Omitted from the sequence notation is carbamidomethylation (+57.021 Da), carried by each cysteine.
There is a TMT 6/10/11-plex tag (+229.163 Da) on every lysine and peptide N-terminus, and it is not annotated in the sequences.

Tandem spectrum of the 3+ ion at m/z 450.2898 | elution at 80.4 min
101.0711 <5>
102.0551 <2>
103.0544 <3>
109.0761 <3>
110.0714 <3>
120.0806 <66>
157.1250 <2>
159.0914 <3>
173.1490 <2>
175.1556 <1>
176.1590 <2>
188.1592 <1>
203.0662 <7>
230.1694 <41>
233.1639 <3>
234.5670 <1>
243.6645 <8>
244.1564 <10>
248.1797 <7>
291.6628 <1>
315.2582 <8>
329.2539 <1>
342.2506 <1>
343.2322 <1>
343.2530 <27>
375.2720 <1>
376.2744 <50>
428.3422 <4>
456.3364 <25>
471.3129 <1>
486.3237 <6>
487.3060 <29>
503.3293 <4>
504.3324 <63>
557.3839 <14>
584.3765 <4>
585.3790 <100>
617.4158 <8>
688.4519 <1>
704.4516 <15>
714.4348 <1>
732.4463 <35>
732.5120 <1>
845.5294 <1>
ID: LLEFIQK 0.99
Formula: C59[13C]8H111N11[15N]2O15 | Precursor error: -4.1 ppm | Matched intensity: 89% | Bond coverage: 6 of 6 | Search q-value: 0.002 | From protein: Elongator complex protein 4 (Elp4, Q9ER73) | Protein's organism: Mus musculus | Neutral mass: 1347.848 Da
Fragment annotation: immonium Q 101.0711, immonium E 102.0551, immonium F 120.0806, cleaved tag 230.1694, y2-NH3++ 244.1564, a1 315.2582, b1 343.2530, y1 376.2744, a2 428.3422, b2 456.3364, y2-H2O 486.3237, y2-NH3 487.3060, y2 504.3324, a3 557.3839, b3 585.3790, y3 617.4158, a4 704.4516, b4-H2O 714.4348, b4 732.4463, b5 845.5294

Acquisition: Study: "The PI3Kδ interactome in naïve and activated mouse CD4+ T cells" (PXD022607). Sampled organism(s): Mus musculus. Sample details: material: CD4+ T cell blasts; extract: streptavidin affinity purification; mixed: p110δ-AviTag vs control pull-down, unstimulated vs TCR-stimulated. The proteins had been digested by trypsin. The instrument was Q Exactive Plus, and the fragmentation method was HCD.